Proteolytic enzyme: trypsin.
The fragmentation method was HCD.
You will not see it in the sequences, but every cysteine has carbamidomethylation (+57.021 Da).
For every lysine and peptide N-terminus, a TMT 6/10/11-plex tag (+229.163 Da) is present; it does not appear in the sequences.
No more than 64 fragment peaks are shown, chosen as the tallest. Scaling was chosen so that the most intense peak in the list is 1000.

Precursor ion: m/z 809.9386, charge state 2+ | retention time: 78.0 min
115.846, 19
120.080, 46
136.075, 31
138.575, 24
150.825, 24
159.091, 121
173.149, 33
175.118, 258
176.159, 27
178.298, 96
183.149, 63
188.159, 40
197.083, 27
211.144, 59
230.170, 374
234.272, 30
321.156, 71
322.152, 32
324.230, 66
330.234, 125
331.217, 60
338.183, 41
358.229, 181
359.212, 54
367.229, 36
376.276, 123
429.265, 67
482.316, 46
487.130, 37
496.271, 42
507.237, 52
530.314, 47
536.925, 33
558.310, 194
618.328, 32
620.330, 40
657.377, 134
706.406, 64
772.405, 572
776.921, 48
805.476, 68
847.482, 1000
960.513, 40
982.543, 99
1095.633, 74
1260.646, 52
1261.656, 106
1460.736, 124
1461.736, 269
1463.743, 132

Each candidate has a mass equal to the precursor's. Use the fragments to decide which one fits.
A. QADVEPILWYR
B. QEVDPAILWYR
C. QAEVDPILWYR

C
Matched b and y ions per candidate: 9 for A, 6 for B and 11 for C.

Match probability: 0.99
Peak identities:
y6	847.482
b5	772.405
intact tag	230.170
y1	175.118
b3	558.310
b1	358.229
b4	657.377
a1	330.234
W immonium	159.091
y10	1261.656
b7	982.543
b8	1095.633
y2-NH3	321.156
b2	429.265
int PIL	324.230
int PI-CO	183.149
int PI	211.144
y3-NH3	507.237
a3	530.314
y2	338.183
Y immonium	136.075